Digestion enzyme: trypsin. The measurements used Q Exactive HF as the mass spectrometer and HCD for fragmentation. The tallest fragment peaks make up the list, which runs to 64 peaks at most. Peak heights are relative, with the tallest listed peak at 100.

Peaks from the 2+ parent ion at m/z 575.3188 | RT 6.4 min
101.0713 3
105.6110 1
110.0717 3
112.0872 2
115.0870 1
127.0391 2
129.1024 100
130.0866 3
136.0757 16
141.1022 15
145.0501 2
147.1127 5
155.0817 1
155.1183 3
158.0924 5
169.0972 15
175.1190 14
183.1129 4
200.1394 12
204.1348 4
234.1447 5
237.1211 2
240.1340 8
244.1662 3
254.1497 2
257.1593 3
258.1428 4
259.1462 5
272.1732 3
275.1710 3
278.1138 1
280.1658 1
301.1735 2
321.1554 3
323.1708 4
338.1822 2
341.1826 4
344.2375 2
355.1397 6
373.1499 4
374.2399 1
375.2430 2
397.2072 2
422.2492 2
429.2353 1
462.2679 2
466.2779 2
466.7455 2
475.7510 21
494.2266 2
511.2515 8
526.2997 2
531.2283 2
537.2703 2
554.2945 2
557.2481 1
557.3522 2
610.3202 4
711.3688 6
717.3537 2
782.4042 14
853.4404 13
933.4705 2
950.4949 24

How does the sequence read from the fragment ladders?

The precursor is at m/z 575.3188, its charge is 2+, and its neutral mass is 1148.623 Da.

y series, C-terminal residue first, counted from water plus a proton (19.018):
y1 147.1127: +128.0949 = K
y2 234.1447: +87.0320 = S
y3 397.2072: +163.0625 = Y
y4 511.2515: +114.0443 = N
y5 610.3202: +99.0687 = V
y6 711.3688: +101.0486 = T
y7 782.4042: +71.0354 = A
y8 853.4404: +71.0362 = A
y9 950.4949: +97.0545 = P
From: last y ion; to: whole peptide (MH+); difference: 199.14 = a gap that could be A + K

Putting the steps together: {199.14}PAATVNYSK. This is not a full sequence.

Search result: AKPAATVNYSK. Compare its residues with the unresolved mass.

Gap 199.14 -> AK (199.132)
The peptide's calculated mass is 1148.619 Da.

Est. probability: 0.99
Peak identities: y1+ (147.1127); y2+ (234.1447); y3+ (397.2072); y4+ (511.2515); y5+ (610.3202); y6+ (711.3688); y7+ (782.4042); y8+ (853.4404); y9+ (950.4949); y9++ (475.7510); b2+ (200.1394); y1-H2O+ (129.1024); y1-NH3+ (130.0866); y4-NH3+ (494.2266); y9-NH3+ (933.4705); y9-H2O++ (466.7455); b2-NH3+ (183.1129); b3-NH3+ (280.1658); PAA internal (240.1340); PAAT internal (341.1826); PAATVN internal (554.2945); imm. Y (136.0757)